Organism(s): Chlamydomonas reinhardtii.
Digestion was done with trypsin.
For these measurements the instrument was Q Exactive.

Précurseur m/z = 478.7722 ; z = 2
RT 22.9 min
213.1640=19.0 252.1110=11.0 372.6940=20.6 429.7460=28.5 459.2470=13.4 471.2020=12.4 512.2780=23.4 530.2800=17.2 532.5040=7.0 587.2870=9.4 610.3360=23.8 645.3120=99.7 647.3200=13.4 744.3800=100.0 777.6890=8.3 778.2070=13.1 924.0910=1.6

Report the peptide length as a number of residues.
It has 8 residues.

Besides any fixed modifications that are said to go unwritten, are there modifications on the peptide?
None to report.

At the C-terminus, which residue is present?
R (arginine).

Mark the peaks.
y3 at 459.2470; y4 at 530.2800; y5 at 645.3120; y6 at 744.3800; y6^2 at 372.6940; int(DAHF) at 471.2020

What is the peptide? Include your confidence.
VIVDAHFR [0.99]

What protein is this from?
Dihydrolipoyl dehydrogenase (CHLRE_18g749847v5, A8J1T4), residues 330 to 337.

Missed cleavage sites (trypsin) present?
Zero missed sites.

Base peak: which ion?
m/z 744.3800 is identified as y6, representing the last 6 residues (VDAHFR), charge 1+.

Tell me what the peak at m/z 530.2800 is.
Ion: y4. m/z: 530.2800. Corresponds to the last 4 residues (AHFR), charge 1+.